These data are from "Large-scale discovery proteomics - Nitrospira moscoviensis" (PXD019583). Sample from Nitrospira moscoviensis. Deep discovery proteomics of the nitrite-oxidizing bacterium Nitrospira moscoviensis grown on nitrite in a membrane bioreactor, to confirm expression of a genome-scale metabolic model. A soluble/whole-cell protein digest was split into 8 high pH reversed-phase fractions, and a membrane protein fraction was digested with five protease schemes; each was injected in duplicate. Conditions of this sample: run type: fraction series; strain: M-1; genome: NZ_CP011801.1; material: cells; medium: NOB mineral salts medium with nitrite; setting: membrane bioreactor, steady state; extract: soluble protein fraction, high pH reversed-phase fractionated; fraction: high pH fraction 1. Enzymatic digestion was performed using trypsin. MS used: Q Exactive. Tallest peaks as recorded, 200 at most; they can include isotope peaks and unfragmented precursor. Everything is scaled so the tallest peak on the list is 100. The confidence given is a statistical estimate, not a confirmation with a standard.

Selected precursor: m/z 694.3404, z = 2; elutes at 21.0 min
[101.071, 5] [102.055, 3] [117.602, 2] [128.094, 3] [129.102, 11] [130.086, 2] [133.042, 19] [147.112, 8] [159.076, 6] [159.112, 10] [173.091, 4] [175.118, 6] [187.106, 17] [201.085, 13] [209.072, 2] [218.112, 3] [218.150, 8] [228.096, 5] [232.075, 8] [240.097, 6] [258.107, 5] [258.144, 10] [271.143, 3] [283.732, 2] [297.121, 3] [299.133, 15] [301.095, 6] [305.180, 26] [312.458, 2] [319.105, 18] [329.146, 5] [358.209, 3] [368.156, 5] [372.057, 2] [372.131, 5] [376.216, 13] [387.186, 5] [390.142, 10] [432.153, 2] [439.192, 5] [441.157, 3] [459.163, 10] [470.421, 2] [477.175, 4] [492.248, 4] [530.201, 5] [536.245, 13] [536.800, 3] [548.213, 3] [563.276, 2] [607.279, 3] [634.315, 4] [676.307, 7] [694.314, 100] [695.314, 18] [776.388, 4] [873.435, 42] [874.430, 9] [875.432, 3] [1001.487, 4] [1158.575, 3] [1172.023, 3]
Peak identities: 175.118 is y1 +R, 563.276 is y5, 634.315 is y6 +A, 776.388 is y8 +AA, 873.435 is y9 +P, 1001.487 is y10 +Q, 187.106 is b2 +SV, 258.144 is b3 +A, 387.186 is b4 +E, 492.248 is y10-H2O(2+), 159.112 is a2, 329.146 is internal-AEQ, 101.071 is immonium Q, 102.055 is immonium E
Top hit: SVAEQPAAATSAER, high
Precursor error: -5.5 ppm | Matched intensity: 23% | Bonds covered: 8 of 13 | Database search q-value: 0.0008 | Organism: Nitrospira moscoviensis